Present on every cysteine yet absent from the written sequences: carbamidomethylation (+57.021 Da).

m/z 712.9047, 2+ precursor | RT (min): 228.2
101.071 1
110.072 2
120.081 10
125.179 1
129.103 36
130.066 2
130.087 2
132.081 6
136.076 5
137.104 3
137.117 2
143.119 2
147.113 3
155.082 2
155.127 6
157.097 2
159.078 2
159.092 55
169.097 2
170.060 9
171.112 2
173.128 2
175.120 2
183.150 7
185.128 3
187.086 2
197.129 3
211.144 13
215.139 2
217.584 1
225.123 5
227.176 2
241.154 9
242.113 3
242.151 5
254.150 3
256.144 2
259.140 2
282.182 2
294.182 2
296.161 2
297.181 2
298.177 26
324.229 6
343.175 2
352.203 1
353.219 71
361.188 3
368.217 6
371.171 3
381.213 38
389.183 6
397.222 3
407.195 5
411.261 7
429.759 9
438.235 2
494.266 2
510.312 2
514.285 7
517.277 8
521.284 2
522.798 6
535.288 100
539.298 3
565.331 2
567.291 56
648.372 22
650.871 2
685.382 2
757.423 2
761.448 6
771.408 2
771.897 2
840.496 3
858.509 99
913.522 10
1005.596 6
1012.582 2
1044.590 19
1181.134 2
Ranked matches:
  (pyro)-QLGVWPLLPGSFK - 0.99
Matched intensity: 78%
Observed mass: 1423.795 Da
Order taken from the database: Q1-L2, G3-V4, P6-L7
What each peak is: 147.113 (y1 +K), 294.182 (y2 +F), 438.235 (y4 +GS), 535.288 (y5 +P), 648.372 (y6 +L), 858.509 (y8 +PL), 429.759 (y8^2), 522.798 (y9^2 +W), 225.123 (b2 +(pyro)-QL), 381.213 (b4 +GV), 567.291 (b5 +W), 1044.590 (b10), 129.103 (y1-H2O), 130.087 (y1-NH3), 517.277 (y5-H2O), 840.496 (y8-H2O), 514.285 (y9-NH3^2), 197.129 (a2), 254.150 (a3), 353.219 (a4), 539.298 (a5), 143.119 (internal-LG-CO), 155.082 (internal-PG), 157.097 (internal-GV), 171.112 (internal-LG), 183.150 (internal-PL-CO), 211.144 (internal-PL), 227.176 (internal-LL), 242.113 (internal-PGS), 324.229 (internal-PLL), 343.175 (internal-GVW), 389.183 (internal-PGSF), 397.222 (internal-WPL), 565.331 (internal-PLLPGS), 101.071 (imm Q), 120.081 (imm F), 159.092 (imm W)

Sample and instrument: The biological source of the sample is Homo sapiens. Frag. method: HCD.